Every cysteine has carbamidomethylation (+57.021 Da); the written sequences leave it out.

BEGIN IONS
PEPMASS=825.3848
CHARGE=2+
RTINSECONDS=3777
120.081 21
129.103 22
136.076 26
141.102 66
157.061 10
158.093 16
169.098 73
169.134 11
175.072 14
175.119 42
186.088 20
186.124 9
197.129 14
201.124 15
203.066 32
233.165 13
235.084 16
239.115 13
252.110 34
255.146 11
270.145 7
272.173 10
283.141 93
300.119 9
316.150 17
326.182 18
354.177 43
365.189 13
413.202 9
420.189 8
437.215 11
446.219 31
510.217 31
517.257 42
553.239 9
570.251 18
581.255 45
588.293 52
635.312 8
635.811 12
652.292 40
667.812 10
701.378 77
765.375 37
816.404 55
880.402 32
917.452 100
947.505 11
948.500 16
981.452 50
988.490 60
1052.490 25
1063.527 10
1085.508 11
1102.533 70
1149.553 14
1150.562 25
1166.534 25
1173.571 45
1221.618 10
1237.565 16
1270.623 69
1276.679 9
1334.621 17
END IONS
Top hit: SDLPANATDLAAGMM[Oxidation]R
P(correct): 0.50
Alternatives: SDLPANATDLAAGM[Oxidation]MR - 0.50
Peak labels for the leading candidate: 175.119: y1 +R; 510.217: y4 +GMM[Oxidation]; 581.255: y5 +A; 652.292: y6 +A; 765.375: y7 +L; 880.402: y8 +D; 981.452: y9 +T; 1052.490: y10 +A; 1166.534: y11 +N; 1237.565: y12 +A; 1334.621: y13 +P; 667.812: y13 2+; 203.066: b2 +SD; 316.150: b3 +L; 413.202: b4 +P; 158.093: y1-NH3; 446.219: y4-CH4SO; 517.257: y5-CH4SO; 588.293: y6-CH4SO; 701.378: y7-CH4SO; 816.404: y8-CH4SO; 917.452: y9-CH4SO; 988.490: y10-CH4SO; 1102.533: y11-CH4SO; 1173.571: y12-CH4SO; 1270.623: y13-CH4SO; 635.811: y13-CH4SO 2+; 175.072: a2; 283.141: internal PAN; 354.177: internal PANA; 570.251: internal PANATD

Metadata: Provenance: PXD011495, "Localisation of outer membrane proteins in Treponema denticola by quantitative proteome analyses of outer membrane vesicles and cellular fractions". The sample under study is from Treponema denticola ATCC 35405. Experimental condition: strain: ATCC 35405. The protease here was trypsin. Measured on Q Exactive (HCD).